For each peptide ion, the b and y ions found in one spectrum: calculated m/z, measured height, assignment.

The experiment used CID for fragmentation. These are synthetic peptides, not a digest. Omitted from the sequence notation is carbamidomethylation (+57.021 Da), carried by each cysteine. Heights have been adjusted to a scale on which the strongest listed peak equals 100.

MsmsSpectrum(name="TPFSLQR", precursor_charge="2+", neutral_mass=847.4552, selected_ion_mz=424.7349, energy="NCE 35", x=[747.415,674.351,650.362,546.292,503.294,433.208,416.262,374.211,346.176,325.685,303.178,252.150,199.108,175.119], h=[4,2,55,1,45,2,47,100,9,27,7,1,13,4], label=["y6","b6","y5","b5","y4","b4","y3","y6++","b3","y5++","y2","y4++","b2","y1"])

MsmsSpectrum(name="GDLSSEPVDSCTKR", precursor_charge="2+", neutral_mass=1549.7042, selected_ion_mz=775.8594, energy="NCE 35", x=[1378.663,1376.600,1265.579,1248.505,1178.547,1147.457,1091.515,987.427,962.472,900.395,865.420,785.368,766.351,747.349,689.835,688.804,686.299,651.324,633.293,589.246,564.292,546.261,481.740,460.204,433.213,404.262,373.172,303.214,286.140], h=[1,2,3,1,8,1,11,1,100,7,3,1,31,4,71,1,1,38,17,15,3,2,11,1,1,1,3,1,2], label=["y12","b13","y11","b12","y10","b11","y9","b10","y8","b9","y7","b8","y6","y13++","y12++","b13++","b7","y5","y11++","b6","y4","y9++","y8++","b5","y7++","y3","b4","y2","b3"])

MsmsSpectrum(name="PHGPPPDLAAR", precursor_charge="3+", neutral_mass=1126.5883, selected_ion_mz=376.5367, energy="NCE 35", x=[811.410,739.410,698.326,642.357,583.299,545.304,515.775,486.246,477.246,447.246,441.727,430.277,418.735,406.208,389.193,370.208,349.666,321.682,317.193,292.153,292.140,273.156,246.156,243.627,235.119,215.642,195.100,175.119,159.100,146.574,118.063], h=[1,1,23,36,1,52,1,19,1,4,15,53,33,86,24,35,100,13,94,59,59,1,47,62,9,23,3,3,1,1,1], label=["b8","y7","b7","y6","b6","y5","y10++","b5","b10++","y9++","b9++","y4","y8++","b8++","b4","y7++","b7++","y6++","y3","b6++","b3","y5++","y2","b5++","b2","y4++","b4++","y1","y3++","b3++","b2++"])

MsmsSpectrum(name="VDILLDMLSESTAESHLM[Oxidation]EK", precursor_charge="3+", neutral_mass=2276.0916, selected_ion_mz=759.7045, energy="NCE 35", x=[1477.684,1388.698,1364.600,1277.568,1216.613,1148.525,1129.581,1066.000,1061.493,1001.479,1000.538,960.445,927.961,913.506,871.419,862.379,804.866,800.422,739.346,682.804,673.334,669.382,639.288,574.766,554.355,536.275,531.250,480.726,445.208,441.271,423.191,337.171,328.187,276.155,215.103], h=[1,1,1,1,1,1,1,1,1,2,2,1,1,7,1,100,21,4,14,22,3,23,9,4,11,2,1,1,1,12,3,1,10,1,1], label=["y13","b13","y12","y11","b11","y10","b10","b19++","y9","b18++","b9","y8","b17++","b8","b16++","y15++","y14++","b7","y13++","y12++","y5","b6","y11++","y10++","b5","y4","y9++","y8++","y7++","b4","y3","y5++","b3","y2","b2"])

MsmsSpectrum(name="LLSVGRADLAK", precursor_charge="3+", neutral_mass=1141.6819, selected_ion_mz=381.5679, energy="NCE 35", x=[730.421,673.399,517.298,515.306,498.795,458.764,446.261,415.248,413.276,406.735,365.714,349.221,331.234,314.207,259.153,227.175,223.634,218.150,147.113], h=[1,1,1,6,1,100,1,2,1,1,1,1,1,1,1,11,1,1,1], label=["y7","y6","y5","y10++","b10++","y9++","y4","y8++","b4","b8++","y7++","b7++","y3","b3","y5++","b2","y4++","y2","y1"])

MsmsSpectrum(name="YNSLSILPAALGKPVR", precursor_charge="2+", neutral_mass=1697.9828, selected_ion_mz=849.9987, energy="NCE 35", x=[1524.878,1425.810,1421.884,1334.852,1328.757,1221.768,1200.662,1143.641,1134.736,1030.557,1021.652,959.520,908.568,888.483,811.515,791.430,768.467,740.478,711.446,678.346,669.441,667.930,611.388,567.872,565.262,556.357,511.329,499.335,478.230,454.787,406.261,371.240,365.146,278.114,274.187], h=[1,1,1,2,1,16,1,2,11,1,38,1,100,1,2,3,1,3,9,3,5,3,4,1,1,7,1,2,2,2,1,5,3,2,1], label=["b15","b14","y14","y13","b13","y12","b12","b11","y11","b10","y10","b9","y9","b8","y8","b7","y15++","y7","y14++","b6","y6","y13++","y12++","y11++","b5","y5","y10++","y4","b4","y9++","y8++","y3","b3","b2","y2"])

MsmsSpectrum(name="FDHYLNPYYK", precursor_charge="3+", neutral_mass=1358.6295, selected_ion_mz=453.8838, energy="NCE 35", x=[1050.468,887.405,797.419,790.352,684.335,676.309,607.269,606.788,570.292,563.225,549.274,525.738,480.745,473.239,444.206,400.162,399.213,395.680,342.671,338.658,310.176,285.650,282.116,263.103,237.123,200.584,147.113], h=[1,1,1,18,7,15,5,3,100,2,2,3,1,11,39,2,2,26,9,4,7,51,1,1,1,1,2], label=["b8","b7","y6","b6","y5","b5","b9++","y9++","y4","b4","y8++","b8++","y7++","y3","b7++","b3","y6++","b6++","y5++","b5++","y2","y4++","b4++","b2","y3++","b3++","y1"])

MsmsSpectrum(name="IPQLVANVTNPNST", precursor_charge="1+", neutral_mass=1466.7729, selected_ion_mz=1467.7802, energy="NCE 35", x=[1354.696,1348.722,1261.690,1257.643,1147.647,1129.585,1050.594,1016.501,936.551,917.432,846.395,835.504,736.435,732.352,633.284,622.392,551.355,532.236,452.287,418.193], h=[4,25,12,5,3,3,100,12,10,8,5,25,9,1,1,5,4,1,1,1], label=["y13","b13","b12","y12","b11","y11","b10","y10","b9","y9","y8","b8","b7","y7","y6","b6","b5","y5","b4","y4"])